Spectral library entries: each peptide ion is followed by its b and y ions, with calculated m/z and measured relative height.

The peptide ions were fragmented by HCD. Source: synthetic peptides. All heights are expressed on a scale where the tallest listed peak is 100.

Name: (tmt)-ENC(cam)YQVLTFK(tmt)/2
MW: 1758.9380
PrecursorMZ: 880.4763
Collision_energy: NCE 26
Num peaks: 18
359.213 41 b1
376.276 57 y1
473.256 22 b2
523.344 69 y2
624.392 90 y3
633.286 25 b3
737.476 83 y4
796.350 39 b4
836.544 51 y5
924.408 61 b5
964.603 39 y6
1023.477 100 b6
1127.666 37 y7
1136.561 88 b7
1237.608 65 b8
1287.697 20 y8
1384.677 41 b9
1401.740 62 y9

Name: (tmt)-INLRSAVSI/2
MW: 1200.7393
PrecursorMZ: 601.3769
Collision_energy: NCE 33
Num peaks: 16
132.102 17 y1
219.134 100 y2
318.202 8 y3
343.254 44 b1
363.745 65 b4++
407.261 13 b5++
442.779 26 b6++
457.297 26 b2
492.314 78 b7++
535.830 87 b8++
570.381 16 b3
632.373 5 y6
745.457 8 y7
859.500 37 y8
884.552 5 b6
983.620 9 b7

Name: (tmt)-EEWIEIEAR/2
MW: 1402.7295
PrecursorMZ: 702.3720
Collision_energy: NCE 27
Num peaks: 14
175.119 35 y1
246.156 100 y2
359.213 20 b1
375.199 3 y3
488.283 36 y4
617.325 6 y5
674.335 19 b3
730.409 5 y6
787.419 14 b4
916.461 41 b5
1029.545 12 b6
1045.531 10 y8
1158.588 31 b7
1229.625 9 b8

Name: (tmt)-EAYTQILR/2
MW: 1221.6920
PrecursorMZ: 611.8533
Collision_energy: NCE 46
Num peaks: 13
175.119 100 y1
288.203 12 y2
359.213 53 b1
401.287 7 y3
430.250 83 b2
529.346 7 y4
593.313 80 b3
630.393 6 y5
694.361 51 b4
793.457 6 y6
822.419 34 b5
864.494 18 y7
935.504 1 b6

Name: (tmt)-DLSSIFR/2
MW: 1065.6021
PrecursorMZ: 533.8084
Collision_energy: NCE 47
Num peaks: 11
175.119 100 y1
322.187 15 y2
345.197 69 b1
435.271 4 y3
458.281 31 b2
522.303 6 y4
545.313 57 b3
609.336 11 y5
632.345 77 b4
722.420 41 y6
745.429 6 b5

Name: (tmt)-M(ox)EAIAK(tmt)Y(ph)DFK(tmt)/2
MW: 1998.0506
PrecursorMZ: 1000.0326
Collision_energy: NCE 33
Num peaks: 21
376.276 28 y1
377.206 10 b1
506.248 12 b2
523.344 100 y2
577.285 12 b3
619.833 2 y5++
638.371 7 y3
655.352 5 y6++
690.369 13 b4
711.894 5 y7++
738.864 10 b8++
747.412 9 y8++
761.406 5 b5
811.933 4 y9++
881.401 8 y4
1118.664 2 b6
1238.659 3 y5
1309.696 9 y6
1422.780 3 y7
1476.721 5 b8
1493.817 3 y8

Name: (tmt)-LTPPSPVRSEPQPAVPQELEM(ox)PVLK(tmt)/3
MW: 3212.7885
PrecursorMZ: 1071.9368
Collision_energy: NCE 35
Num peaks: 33
343.254 69 b1
376.276 60 y1
444.302 81 b2
489.360 47 y2
539.335 3 b8++
541.355 2 b3
582.851 1 b9++
588.428 8 y3
647.372 18 b10++
685.481 100 y4
695.898 2 b11++
714.902 3 y10++
725.440 9 b5
759.927 28 b12++
808.454 11 b13++
832.516 6 y5
843.972 64 b14++
893.507 55 b15++
921.561 4 b7
961.559 6 y6
1006.062 2 b17++
1070.584 8 b18++
1074.643 3 y7
1127.126 5 b19++
1191.647 12 b20++
1203.686 2 y8
1293.736 13 b10
1331.744 2 y9
1385.754 3 y23++
1428.797 11 y10
1518.848 11 b12
1686.938 8 b14
1786.006 27 b15

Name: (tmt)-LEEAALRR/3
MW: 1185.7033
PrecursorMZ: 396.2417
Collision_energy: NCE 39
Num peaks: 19
166.114 2 y2++
175.119 100 y1
222.656 6 y3++
258.174 8 y4++
293.693 69 y5++
331.220 5 y2
343.254 48 b1
358.214 24 y6++
422.735 22 y7++
444.304 22 y3
472.297 82 b2
506.803 9 b7++
586.378 6 y5
601.339 56 b3
672.377 19 b4
715.421 5 y6
743.414 9 b5
844.464 4 y7
856.498 3 b6

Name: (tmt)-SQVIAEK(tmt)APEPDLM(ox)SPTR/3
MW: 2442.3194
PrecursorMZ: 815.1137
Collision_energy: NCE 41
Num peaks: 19
175.119 57 y1
317.202 49 b1
373.219 58 y3
445.261 100 b2
460.251 30 y4
544.329 100 b3
607.879 84 b7++
643.398 65 b8++
657.413 76 b4
691.924 6 b9++
720.371 14 y6
728.450 37 b5
756.445 43 b10++
857.493 39 b6
862.485 59 b12++
919.027 12 b13++
932.451 6 y8
1158.546 5 y10
1285.788 5 b8

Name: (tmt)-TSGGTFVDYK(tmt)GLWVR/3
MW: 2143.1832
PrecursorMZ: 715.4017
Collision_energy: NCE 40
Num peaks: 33
175.119 90 y1
274.187 10 y2
331.218 27 b1
418.250 14 b2
460.267 11 y3
475.271 9 b3
494.319 4 y6++
532.293 19 b4
573.351 6 y4
575.850 100 y7++
630.372 24 y5
633.341 49 b5
682.898 7 y9++
756.432 6 y10++
757.916 14 b10++
780.409 39 b6
786.427 42 b11++
806.956 4 y11++
835.467 6 y12++
842.969 23 b12++
863.978 7 y13++
879.477 14 b7
907.494 20 y14++
936.009 9 b13++
985.543 15 b14++
987.630 7 y6
1150.693 17 y7
1157.568 6 b9
1265.720 16 y8
1364.789 7 y9
1511.857 7 y10
1571.847 2 b11
1813.980 4 y14

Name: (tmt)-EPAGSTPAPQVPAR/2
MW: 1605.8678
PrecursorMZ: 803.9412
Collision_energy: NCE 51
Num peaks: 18
175.119 90 y1
246.156 4 y2
343.209 50 y3
359.213 100 b1
442.277 14 y4
456.266 22 b2
527.303 16 b3
570.336 3 y5
584.324 23 b4
667.389 15 y6
671.356 27 b5
738.426 3 y7
772.404 20 b6
835.478 18 y8
869.457 2 b7
940.494 7 b8
1080.580 2 y11
1248.670 3 y13

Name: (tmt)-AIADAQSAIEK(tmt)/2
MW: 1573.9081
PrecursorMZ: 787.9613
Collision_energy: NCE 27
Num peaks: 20
301.207 38 b1
376.276 48 y1
414.291 44 b2
485.328 25 b3
505.318 32 y2
600.355 100 b4
618.402 16 y3
671.393 22 b5
689.440 16 y4
776.472 34 y5
799.451 26 b6
886.483 12 b7
904.530 19 y6
957.520 17 b8
975.567 68 y7
1070.604 13 b9
1090.594 21 y8
1161.631 33 y9
1199.647 21 b10
1274.715 17 y10

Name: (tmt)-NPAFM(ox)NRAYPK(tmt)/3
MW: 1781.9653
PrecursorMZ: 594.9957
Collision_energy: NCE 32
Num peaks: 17
237.168 21 y2++
344.213 100 b1
376.276 9 y1
432.269 4 y5++
441.266 4 b2
473.328 100 y2
489.290 14 y6++
512.303 28 b3
538.779 25 b7++
562.808 4 y7++
636.392 27 y3
655.829 8 b9++
659.371 32 b4
707.429 37 y4
720.387 97 y10++
806.407 17 b5
920.450 4 b6